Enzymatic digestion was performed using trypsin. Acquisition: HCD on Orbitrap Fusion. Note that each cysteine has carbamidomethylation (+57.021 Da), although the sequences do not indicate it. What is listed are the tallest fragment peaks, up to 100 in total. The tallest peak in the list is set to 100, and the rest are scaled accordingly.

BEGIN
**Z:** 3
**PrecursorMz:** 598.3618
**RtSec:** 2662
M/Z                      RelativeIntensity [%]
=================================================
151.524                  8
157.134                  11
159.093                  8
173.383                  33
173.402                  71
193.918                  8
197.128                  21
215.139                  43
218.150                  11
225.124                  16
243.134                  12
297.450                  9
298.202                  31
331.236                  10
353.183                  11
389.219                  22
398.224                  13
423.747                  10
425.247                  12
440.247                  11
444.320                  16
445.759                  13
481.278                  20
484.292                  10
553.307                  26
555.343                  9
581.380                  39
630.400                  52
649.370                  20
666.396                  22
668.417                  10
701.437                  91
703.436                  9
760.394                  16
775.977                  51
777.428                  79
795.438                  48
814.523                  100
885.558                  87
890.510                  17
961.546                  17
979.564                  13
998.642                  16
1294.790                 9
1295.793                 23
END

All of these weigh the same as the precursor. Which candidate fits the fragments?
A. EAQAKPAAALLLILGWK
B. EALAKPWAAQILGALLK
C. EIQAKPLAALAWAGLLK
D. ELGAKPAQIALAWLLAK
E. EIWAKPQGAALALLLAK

(D)
Matching b and y ions: 0 for A, 1 for B, 2 for C, 14 for D and 5 for E.

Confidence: secure
Identified fragments:
814.523: y7
701.437: y6
885.558: y8
777.428: b8-H2O
630.400: y5
775.977: y15^2
795.438: b8
215.139: a2
389.219: b8-H2O^2
649.370: b7-H2O
481.278: b5-H2O
961.546: b10-H2O
890.510: b9-H2O
444.320: y4
998.642: y9
225.124: b2-H2O
979.564: b10
445.759: b9-H2O^2
398.224: b8^2
243.134: b2
218.150: y2
353.183: b4-H2O
484.292: internal LAWL
331.236: y3
555.343: y10-NH3^2
1294.790: y12
703.436: y13-NH3^2
159.093: immonium W